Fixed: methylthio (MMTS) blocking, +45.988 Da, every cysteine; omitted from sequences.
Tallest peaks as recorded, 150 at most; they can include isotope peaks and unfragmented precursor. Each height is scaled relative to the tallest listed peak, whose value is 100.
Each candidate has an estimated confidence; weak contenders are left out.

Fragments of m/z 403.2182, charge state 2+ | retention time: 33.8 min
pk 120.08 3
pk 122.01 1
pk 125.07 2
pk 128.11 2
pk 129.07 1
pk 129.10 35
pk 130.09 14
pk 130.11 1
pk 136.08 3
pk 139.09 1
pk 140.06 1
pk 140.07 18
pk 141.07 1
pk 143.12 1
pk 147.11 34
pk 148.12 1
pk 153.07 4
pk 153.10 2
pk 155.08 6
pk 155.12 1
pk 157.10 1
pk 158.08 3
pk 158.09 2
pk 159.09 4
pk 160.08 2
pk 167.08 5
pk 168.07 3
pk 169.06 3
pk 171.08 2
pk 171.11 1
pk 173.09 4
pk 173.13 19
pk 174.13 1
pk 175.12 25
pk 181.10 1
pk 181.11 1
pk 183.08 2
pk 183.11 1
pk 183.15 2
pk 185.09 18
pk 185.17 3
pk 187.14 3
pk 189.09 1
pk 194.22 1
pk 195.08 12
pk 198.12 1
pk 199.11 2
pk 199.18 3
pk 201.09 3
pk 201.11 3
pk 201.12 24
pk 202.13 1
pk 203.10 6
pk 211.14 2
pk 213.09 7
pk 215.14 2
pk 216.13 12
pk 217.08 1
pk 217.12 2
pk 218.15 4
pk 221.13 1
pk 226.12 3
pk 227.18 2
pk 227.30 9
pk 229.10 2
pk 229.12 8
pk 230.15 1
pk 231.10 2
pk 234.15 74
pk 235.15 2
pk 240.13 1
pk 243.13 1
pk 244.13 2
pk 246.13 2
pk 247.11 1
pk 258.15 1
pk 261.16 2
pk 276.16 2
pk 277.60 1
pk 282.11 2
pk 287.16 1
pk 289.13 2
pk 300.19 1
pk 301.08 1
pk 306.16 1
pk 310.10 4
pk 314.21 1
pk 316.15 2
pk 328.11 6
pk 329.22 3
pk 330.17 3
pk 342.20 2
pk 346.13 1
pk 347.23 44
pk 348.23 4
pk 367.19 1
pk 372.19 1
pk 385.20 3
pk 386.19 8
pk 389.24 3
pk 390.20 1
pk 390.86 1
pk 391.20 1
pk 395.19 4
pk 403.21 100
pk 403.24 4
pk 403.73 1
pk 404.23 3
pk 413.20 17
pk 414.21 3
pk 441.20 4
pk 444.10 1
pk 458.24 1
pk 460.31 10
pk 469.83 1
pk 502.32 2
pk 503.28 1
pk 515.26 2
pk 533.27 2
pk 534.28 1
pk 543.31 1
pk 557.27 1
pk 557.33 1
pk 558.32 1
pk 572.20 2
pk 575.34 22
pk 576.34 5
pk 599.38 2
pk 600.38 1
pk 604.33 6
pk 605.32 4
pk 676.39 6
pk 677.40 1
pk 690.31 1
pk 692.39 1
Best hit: ETDIISK 99%
Formula: C34H60N8O14
Calculated mass: 804.4229 Da
Matched intensity: 49%
Cleavages seen: 6 of 6
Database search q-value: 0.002
Observed mass: 804.422 Da
Order taken from the database: none
Interpreted peaks:
m/z 234.15: y2
m/z 347.23: y3
m/z 129.10: y1-18
m/z 147.11: y1
m/z 201.12: internal IS
m/z 575.34: y5
m/z 173.13: internal IS-28
m/z 130.09: y1-17
m/z 216.13: y2-18
m/z 460.31: y4
m/z 229.12: internal DI
m/z 213.09: b2-18
m/z 328.11: b3-18
m/z 203.10: a2
m/z 676.39: y6
m/z 576.34: y5 isotope
m/z 348.23: y3 isotope
m/z 441.20: b4-18
m/z 330.17: internal TDI
m/z 329.22: y3-18
m/z 199.18: internal II-28
m/z 235.15: y2 isotope
m/z 342.20: internal DII
m/z 231.10: b2
m/z 227.18: internal II
m/z 217.12: y2-17
m/z 557.33: y5-18
m/z 217.08: internal TD
m/z 202.13: internal IS isotope
m/z 183.11: internal IS-18
m/z 130.11: y1-18 isotope
m/z 677.40: y6 isotope
m/z 346.13: b3
m/z 174.13: internal IS-28 isotope
m/z 148.12: y1 isotope
m/z 189.09: internal TD-28
m/z 314.21: internal IIS

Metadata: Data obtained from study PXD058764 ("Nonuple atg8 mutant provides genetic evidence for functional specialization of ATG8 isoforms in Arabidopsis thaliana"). Taxonomy: Arabidopsis thaliana. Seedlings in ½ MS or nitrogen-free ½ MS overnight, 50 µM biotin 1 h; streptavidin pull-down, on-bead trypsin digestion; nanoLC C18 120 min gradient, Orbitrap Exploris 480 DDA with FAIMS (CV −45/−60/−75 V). The sample: strain: Col-0; material: seedlings, 7-day-old; extract: streptavidin pull-down of biotinylated proteins, on-bead trypsin digest. Proteins were proteolysed with trypsin. Instrument and fragmentation method: Orbitrap Exploris 480, HCD.